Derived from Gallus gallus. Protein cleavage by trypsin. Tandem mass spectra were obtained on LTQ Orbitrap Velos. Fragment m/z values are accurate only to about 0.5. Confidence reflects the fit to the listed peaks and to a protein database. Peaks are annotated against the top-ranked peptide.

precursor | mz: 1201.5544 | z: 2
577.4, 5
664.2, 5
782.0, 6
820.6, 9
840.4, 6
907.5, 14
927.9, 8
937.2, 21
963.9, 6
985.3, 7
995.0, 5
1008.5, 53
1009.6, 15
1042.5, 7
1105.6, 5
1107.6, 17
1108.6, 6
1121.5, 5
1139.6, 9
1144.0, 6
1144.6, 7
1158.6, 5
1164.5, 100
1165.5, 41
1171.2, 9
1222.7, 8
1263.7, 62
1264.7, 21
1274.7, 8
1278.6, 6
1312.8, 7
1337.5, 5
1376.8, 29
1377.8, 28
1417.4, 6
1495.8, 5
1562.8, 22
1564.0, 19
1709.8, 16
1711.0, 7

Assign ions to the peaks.
* 577.4 = y5
* 782.0 = y14^2
* 820.6 = y7
* 840.4 = b7
* 907.5 = y8
* 937.2 = y16^2
* 1008.5 = y9
* 1009.6 = y9+i
* 1107.6 = y10
* 1108.6 = y10+i
* 1121.5 = b9-H2O
* 1139.6 = b9
* 1144.0 = y20^2
* 1164.5 = y11
* 1165.5 = y11+i
* 1263.7 = y12
* 1264.7 = y12+i
* 1278.6 = b11-NH3
* 1376.8 = y13
* 1377.8 = y13+i
* 1495.8 = b13
* 1562.8 = y14
* 1709.8 = y15
* 1711.0 = y15+i

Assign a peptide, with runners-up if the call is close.
DNNADYFWLVGVTSWGKGC[+57.0215]GR
Confidence in the match: firm
Alternatives: none found

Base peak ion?
The peak at m/z 1164.5 is the ion y11, which here means the last 11 residues (GVTSWGKGCGR), charge 1+.

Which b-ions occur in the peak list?
b7, b9 and b13.

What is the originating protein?
Acrosin (ACRL, A0A8V0Y0N1), residues 251 to 271 (shared; other genes: 1).

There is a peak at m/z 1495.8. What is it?
m/z: 1495.8 | Ion: b13 | Description: the first 13 residues (DNNADYFWLVGVT), charge 1+